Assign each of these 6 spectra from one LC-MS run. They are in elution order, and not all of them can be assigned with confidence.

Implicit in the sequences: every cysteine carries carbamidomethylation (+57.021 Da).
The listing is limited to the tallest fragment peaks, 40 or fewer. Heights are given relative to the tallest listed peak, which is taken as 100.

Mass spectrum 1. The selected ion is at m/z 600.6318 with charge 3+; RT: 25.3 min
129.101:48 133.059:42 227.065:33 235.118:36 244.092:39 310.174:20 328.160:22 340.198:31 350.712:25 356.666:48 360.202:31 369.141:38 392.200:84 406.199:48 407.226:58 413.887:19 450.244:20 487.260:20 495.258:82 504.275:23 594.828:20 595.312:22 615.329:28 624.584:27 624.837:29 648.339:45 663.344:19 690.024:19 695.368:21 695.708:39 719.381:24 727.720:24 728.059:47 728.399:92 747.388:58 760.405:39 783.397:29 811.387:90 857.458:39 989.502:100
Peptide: AGKGM[+15.9949]HGGVPGGKQFIEN (0.60); anything else (0.40)
Ions assigned: y9 = 989.502, b9 = 811.387, y9^2 = 495.258, b9-CH4SO = 747.388, b8^2 = 356.666, b9^2 = 406.199, y1 = 133.059, y2-H2O = 244.092, y6-H2O = 760.405, PGGK internal = 340.198, a9 = 783.397, PGGKQF internal = 615.329

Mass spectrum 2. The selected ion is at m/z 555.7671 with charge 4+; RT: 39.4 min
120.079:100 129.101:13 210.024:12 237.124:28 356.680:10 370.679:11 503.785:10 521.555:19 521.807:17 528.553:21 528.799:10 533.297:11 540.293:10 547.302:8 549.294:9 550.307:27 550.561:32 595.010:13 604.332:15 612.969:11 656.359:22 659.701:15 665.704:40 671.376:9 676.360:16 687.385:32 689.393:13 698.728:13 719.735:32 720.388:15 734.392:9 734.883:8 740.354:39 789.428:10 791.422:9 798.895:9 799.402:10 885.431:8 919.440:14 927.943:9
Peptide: GKGM[+15.9949]HGGVPGGKQFIENGSEFA (0.60); anything else (0.40)
Ions assigned: immonium F = 120.079, b8 = 740.354, y2 = 237.124, b19-NH3^2 = 919.440, b8^2 = 370.679, b16^2 M+1 = 799.402, b15^2 = 734.392, b19^2 = 927.943, b16^2 = 798.895

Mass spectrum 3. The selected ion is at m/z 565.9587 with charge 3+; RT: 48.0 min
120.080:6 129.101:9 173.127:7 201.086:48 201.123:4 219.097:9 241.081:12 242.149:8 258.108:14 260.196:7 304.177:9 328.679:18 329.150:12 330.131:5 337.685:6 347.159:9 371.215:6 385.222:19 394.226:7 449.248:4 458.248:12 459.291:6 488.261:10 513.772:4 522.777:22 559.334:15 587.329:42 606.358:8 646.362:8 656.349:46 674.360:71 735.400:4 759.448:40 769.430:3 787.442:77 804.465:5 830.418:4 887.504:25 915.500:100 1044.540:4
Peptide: GKQFIENGSEFAQKL (0.90)
Modified residues: none
Precursor error: -5.0 ppm
Ions assigned: y5 = 606.358, y2 = 260.196, immonium F = 120.080, y4 = 459.291, y6 = 735.400

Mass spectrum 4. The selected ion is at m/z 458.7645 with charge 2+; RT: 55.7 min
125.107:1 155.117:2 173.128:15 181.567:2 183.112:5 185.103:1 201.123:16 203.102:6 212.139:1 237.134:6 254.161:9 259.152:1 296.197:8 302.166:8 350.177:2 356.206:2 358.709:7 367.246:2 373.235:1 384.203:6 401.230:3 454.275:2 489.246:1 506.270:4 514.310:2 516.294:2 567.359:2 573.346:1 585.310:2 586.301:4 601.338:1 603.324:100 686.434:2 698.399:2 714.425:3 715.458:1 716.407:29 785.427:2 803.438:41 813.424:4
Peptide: LSLPRFPS (0.99)
Modified residues: none
Precursor error: -3.7 ppm
Ions assigned: y5 = 603.324, y7 = 803.438, y6 = 716.407, b2 = 201.123, a2 = 173.128, PR internal = 254.161, b3-H2O = 296.197, y5^2 = 302.166, y6^2 = 358.709, y2 = 203.102, b2-H2O = 183.112, y5-NH3 = 586.301, y4 = 506.270, PRF internal = 401.230, b6 = 714.425, y7-H2O = 785.427, SLPR internal = 454.275, y5-H2O = 585.310, a6 = 686.434, b5 = 567.359, LPRF internal = 514.310, LPR internal = 367.246, y6-H2O = 698.399, y4-NH3 = 489.246

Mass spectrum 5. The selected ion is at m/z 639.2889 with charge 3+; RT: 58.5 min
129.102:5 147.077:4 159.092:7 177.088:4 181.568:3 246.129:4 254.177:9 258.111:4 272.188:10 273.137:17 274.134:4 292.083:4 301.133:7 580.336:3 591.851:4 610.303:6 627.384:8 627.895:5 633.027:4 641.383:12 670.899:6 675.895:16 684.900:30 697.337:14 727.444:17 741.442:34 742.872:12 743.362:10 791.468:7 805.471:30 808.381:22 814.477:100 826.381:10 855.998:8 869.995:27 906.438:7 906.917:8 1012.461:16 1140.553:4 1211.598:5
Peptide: NWMCLAKWESGYNTR (0.99)
Modified residues: only the fixed ones
Precursor error: -2.9 ppm
Ions assigned: y13^2 = 808.381, a2 = 273.137, y8 = 1012.461, y6 = 697.337, y7 = 826.381, immonium W = 159.092, b2 = 301.133, y5 = 610.303, y10 = 1211.598, y9 = 1140.553

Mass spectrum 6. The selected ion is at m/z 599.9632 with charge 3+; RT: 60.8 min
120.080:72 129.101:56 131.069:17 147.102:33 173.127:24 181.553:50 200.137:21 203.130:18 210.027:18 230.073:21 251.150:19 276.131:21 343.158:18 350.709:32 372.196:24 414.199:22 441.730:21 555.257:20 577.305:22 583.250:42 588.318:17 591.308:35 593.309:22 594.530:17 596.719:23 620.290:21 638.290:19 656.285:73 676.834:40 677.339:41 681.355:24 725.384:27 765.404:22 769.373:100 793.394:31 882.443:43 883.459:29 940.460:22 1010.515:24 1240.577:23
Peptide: HLSCSALLQDNIADAVA (0.90)
Modified residues: only the fixed ones
Precursor error: -2.7 ppm
Ions assigned: b7 = 769.373, b6 = 656.285, b8 = 882.443, b12^2 M+1 = 677.339, b12^2 = 676.834, b9 = 1010.515, DNIA internal = 414.199, b8^2 = 441.730, b11^2 = 620.290, b2 = 251.150

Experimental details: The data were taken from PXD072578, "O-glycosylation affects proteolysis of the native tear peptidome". This sample is of Homo sapiens origin. Tear proteins reduced (DTT) and alkylated (IAA), passed through 10 kDa filter; filtrate peptides desalted on Strata-X SPE; nanoLC on Ultimate3000 with Orbitrap Eclipse, HCD-product-dependent ETD/EThcD; Byonic search. Sample conditions: material: tear fluid; extract: endogenous peptides (10 kDa filtrate). Which protease was used? None; the peptides were measured undigested. Which instrument and fragmentation? Orbitrap Eclipse and HCD.